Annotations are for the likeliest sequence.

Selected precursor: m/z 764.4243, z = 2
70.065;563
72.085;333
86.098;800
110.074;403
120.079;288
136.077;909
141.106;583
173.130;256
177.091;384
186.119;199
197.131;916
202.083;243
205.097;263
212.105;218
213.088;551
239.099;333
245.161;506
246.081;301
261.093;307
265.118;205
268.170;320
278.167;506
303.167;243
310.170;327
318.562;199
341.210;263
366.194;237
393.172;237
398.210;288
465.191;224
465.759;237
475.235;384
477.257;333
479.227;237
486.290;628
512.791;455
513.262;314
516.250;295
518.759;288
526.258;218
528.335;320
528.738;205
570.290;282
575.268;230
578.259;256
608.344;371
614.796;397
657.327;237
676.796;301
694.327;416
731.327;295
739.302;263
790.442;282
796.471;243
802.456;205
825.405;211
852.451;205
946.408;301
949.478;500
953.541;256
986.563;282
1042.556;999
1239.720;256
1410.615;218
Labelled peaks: {"70.065": "immonium P", "86.098": "immonium L/I", "110.074": "immonium H", "120.079": "immonium F", "136.077": "immonium Y", "177.091": "y2", "398.210": "b3", "477.257": "b4-H2O", "486.290": "y5", "512.791": "b9-H2O++", "570.290": "b10++", "608.344": "b5", "790.442": "b7-H2O", "953.541": "b8-H2O", "1042.556": "b9"}
Candidate sequences:
1. IHFPLVTYAPVISA (moderate)

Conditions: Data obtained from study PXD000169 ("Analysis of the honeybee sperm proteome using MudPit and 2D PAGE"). The material is from Apis mellifera. Semen from mature males pooled, sperm pelleted by repeated centrifugation in Hayes solution; trypsin digestion; MudPIT: strong cation exchange then C18 reverse-phase HPLC on Agilent QTOF; 2D PAGE spots on C18 with Agilent ion trap. Conditions of this sample: material: sperm; time: adult male, 2-3 weeks after emergence; method: MudPIT, strong cation exchange then C18, Agilent QTOF. Digestion was done with trypsin.